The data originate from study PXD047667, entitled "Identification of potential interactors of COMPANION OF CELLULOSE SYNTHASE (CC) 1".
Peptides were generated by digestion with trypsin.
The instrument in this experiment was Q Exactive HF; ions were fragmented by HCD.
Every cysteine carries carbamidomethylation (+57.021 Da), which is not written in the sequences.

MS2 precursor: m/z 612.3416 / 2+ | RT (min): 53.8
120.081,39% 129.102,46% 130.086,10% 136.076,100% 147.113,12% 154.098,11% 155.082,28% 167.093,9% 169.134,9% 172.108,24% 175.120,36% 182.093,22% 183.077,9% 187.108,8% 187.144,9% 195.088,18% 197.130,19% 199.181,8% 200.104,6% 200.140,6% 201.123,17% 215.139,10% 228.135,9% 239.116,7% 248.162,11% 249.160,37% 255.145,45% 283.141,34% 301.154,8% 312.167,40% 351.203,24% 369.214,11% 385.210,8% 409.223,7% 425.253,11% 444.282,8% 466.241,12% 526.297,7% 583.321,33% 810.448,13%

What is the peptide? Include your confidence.
QATINIGTIGHV
Probability: 99%
Other candidates: -

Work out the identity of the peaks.
255.145: y2 | 312.167: y3 | 425.253: y4 | 526.297: y5 | 583.321: y6 | 810.448: y8 | 200.104: b2 | 301.154: b3 | 182.093: b2-18 | 183.077: b2-17 | 283.141: b3-18 | 172.108: a2 | 409.223: int(TIGH)